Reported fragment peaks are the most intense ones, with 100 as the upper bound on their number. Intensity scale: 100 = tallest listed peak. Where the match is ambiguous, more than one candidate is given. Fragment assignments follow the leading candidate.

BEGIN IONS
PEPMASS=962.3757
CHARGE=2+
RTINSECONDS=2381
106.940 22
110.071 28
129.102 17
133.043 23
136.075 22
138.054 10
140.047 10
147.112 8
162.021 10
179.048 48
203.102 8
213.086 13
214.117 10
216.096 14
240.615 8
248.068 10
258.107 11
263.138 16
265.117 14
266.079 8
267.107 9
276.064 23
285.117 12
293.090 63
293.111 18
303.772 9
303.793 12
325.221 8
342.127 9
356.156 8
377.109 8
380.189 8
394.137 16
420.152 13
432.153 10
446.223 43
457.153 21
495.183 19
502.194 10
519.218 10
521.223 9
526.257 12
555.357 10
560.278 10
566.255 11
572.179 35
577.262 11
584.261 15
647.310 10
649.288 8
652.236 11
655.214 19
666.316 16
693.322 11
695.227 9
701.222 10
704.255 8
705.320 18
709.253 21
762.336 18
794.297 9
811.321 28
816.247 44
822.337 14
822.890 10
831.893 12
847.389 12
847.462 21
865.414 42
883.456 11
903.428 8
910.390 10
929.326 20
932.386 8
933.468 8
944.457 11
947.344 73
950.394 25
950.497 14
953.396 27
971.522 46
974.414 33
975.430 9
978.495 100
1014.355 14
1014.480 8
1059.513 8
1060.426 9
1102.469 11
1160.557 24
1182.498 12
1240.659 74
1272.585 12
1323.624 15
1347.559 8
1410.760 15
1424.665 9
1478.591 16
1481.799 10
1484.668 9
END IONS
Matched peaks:
179.05 y1
293.09 y2
394.14 y3
495.18 y4
655.21 y5
1014.36 y9
293.11 b2
811.32 b7
910.39 b8
1182.50 b11
276.06 y2-NH3
377.11 y3-NH3
695.23 b6-NH3
794.30 b7-NH3
265.12 a2
133.04 immonium C(cam)
136.08 immonium Y
Best hit: YESSMNVVSNASC(cam)TTNC(cam), 0.99
Modified residues: carbamidomethylation on C13 and carbamidomethylation on C17
Chemical formula: C74H118N22O32S3
Intensity explained: 20%
Precursor neutral mass: 1922.737 Da

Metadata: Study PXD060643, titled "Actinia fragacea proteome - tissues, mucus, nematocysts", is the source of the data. Sample origin: Actinia fragacea. Experimental condition: extract: SDT buffer protein extract, trypsin digest. Digested with trypsin. How were the spectra acquired? On Q Exactive HF, using HCD.